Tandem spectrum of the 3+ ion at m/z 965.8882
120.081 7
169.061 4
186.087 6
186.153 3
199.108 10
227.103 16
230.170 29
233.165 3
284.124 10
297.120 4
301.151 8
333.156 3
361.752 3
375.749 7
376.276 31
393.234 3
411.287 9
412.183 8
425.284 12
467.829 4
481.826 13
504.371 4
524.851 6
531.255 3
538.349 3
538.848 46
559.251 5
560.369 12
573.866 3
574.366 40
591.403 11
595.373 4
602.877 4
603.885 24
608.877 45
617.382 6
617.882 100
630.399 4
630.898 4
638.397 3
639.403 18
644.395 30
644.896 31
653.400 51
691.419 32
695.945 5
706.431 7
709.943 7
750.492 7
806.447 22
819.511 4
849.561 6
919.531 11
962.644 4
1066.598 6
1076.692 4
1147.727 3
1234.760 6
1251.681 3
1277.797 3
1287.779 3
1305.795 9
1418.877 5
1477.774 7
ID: [TMT6plex]-YK[TMT6plex]VLNASAIPEGQFIDSK[Succinyl]K[TMT6plex]
Estimated probability: 0.90
Runners-up: none
Precursor error: +2.3 ppm | Cleavages seen: 15 of 18 | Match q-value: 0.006 | Measured neutral mass: 2894.643 Da
Annotated peaks:
- immonium F, 120.081
- internal NA, 186.087
- internal PE-CO, 199.108
- internal PE, 227.103
- cleaved tag, 230.170
- internal PEG, 284.124
- internal GQF, 333.156
- b2++, 375.749
- y1, 376.276
- b1, 393.234
- internal PEGQ, 412.183
- b3++, 425.284
- b4++, 481.826
- b5++, 538.848
- internal PEGQF, 559.251
- b6++, 574.366
- b7-H2O++, 608.877
- b7++, 617.882
- b8-H2O++, 644.395
- b8-H2O++ 13C, 644.896
- b8++, 653.400
- y3, 691.419
- b9++, 709.943
- b2, 750.492
- y4, 806.447
- b3, 849.561
- y5, 919.531
- b4, 962.644
- y6, 1066.598
- b5, 1076.692
- b6, 1147.727
- b7, 1234.760
- y8, 1251.681
- a8, 1277.797
- b8-H2O, 1287.779
- b8, 1305.795
- b9, 1418.877
- y10, 1477.774

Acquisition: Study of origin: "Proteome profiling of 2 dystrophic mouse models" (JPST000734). This sample is of Mus musculus origin. Sample details: strain: C57BL/6 background; material: tibialis anterior muscle; health: mixed: healthy and Duchenne muscular dystrophy models; time: 16 weeks of age; multiplexed genotypes: wild type, mdx, mdx52 (3 mice each); fraction: IEF fraction 72. Protease for the digest: trypsin. Acquired on Q Exactive with HCD.